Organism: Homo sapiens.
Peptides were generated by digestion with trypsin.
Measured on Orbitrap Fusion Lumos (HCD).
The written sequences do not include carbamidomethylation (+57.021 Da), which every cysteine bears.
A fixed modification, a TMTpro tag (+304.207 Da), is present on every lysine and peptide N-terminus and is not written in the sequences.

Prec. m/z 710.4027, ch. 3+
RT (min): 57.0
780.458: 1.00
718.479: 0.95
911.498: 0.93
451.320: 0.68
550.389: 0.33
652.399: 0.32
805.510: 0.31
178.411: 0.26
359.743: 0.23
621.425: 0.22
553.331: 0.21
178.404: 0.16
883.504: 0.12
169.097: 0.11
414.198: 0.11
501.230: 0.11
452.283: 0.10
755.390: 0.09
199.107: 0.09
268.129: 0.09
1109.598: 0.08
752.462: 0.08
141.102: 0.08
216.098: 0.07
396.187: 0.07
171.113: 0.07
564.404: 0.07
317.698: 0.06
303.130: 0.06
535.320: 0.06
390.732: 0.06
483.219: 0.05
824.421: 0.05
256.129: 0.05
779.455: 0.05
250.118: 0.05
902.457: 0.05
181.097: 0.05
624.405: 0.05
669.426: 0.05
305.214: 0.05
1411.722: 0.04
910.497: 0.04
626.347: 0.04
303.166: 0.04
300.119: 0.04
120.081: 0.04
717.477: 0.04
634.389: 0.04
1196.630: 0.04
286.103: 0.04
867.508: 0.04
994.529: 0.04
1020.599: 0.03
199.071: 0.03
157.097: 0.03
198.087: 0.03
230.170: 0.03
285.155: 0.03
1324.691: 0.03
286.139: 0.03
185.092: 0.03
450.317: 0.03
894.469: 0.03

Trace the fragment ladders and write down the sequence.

The 3+ precursor at m/z 710.4027 corresponds to a neutral mass of 2128.186 Da.

y-ion ladder, read starting at the C-terminus, from H2O plus a proton (19.018):
y1 451.320: +432.302 = K(+304.21)
y2 550.389: +99.069 = V
y3 621.425: +71.036 = A
y4 718.479: +97.054 = P
y5 805.510: +87.031 = S
y7 1020.599: +215.089 = a gap (could be N + T, or Q + S, in either order)
MH+ - last y ion: 1108.59 = a gap of unknown composition

Reading from the N-terminal end, the b series starts at a proton (1.007):
b1 452.283: +451.276 = F with the terminal +304.21
b2 553.331: +101.048 = T
b3 652.399: +99.068 = V
b4 780.458: +128.059 = Q
b5 911.498: +131.040 = M
b7 1109.598: +198.100 = a gap (could be P + T, in either order)
b8 1196.630: +87.032 = S
b9 1324.691: +128.061 = Q
b10 1411.722: +87.031 = S

Combined: FTVQM<198.100>SQSPAVK. These steps give only the mass of each gap.

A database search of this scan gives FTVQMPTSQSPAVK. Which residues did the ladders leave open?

198.100 Da is PT, whose residues add up to 198.100.
Peptide mass: 2128.185 Da (calculated).

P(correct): 99%
Fragment matches: 451.32: y1; 550.39: y2; 621.43: y3; 718.48: y4; 359.74: y4²⁺; 805.51: y5; 1020.60: y7; 452.28: b1; 553.33: b2; 652.40: b3; 780.46: b4; 911.50: b5; 1109.60: b7; 1196.63: b8; 1324.69: b9; 1411.72: b10; 535.32: b2-H2O; 634.39: b3-H2O; 894.47: b5-NH3; 624.41: a3; 752.46: a4; 883.50: a5; 141.10: int(PA-CO); 157.10: int(SP-CO); 169.10: int(PA); 171.11: int(AV); 181.10: int(PT-H2O); 185.09: int(SP); 198.09: int(SQ-H2O); 199.11: int(PT); 216.10: int(SQ); 256.13: int(SPA); 268.13: int(PTS-H2O); 286.14: int(PTS); 303.13: int(SQS); 414.20: int(PTSQ); 501.23: int(PTSQS); 120.08: Imm-F; 305.21: cleaved tag